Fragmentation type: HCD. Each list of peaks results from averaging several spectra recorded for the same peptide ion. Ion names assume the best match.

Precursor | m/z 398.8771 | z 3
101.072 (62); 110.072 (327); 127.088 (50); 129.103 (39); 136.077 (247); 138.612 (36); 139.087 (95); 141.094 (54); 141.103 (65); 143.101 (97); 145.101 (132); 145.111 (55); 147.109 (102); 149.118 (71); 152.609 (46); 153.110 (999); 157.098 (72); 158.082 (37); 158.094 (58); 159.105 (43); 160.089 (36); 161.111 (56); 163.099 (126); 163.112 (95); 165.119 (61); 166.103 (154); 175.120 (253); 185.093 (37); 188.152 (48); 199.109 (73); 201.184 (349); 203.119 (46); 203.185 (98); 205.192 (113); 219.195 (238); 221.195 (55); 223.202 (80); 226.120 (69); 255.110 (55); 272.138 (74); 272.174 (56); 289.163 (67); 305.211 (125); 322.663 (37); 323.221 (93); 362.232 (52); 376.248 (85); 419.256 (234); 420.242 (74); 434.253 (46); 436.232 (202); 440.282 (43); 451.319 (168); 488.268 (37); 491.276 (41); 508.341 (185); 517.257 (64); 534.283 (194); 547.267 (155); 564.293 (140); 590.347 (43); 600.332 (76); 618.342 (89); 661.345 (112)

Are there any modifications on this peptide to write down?
Yes. Modification entry: an iTRAQ 8-plex tag on the N-terminus.

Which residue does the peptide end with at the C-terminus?
R (arginine).

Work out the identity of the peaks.
  175.120 y1
  289.163 y2
  436.232 y3
  564.293 y4
  661.345 y5
  419.256 b1
  534.283 b2
  158.094 y1-NH3
  272.138 y2-NH3
  547.267 y4-NH3
  322.663 y5-NH3++
  517.257 b2-NH3
  101.072 imm. Q
  305.211 whole tag

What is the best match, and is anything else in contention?
  (+304.21)-NDPQFNR | 0.99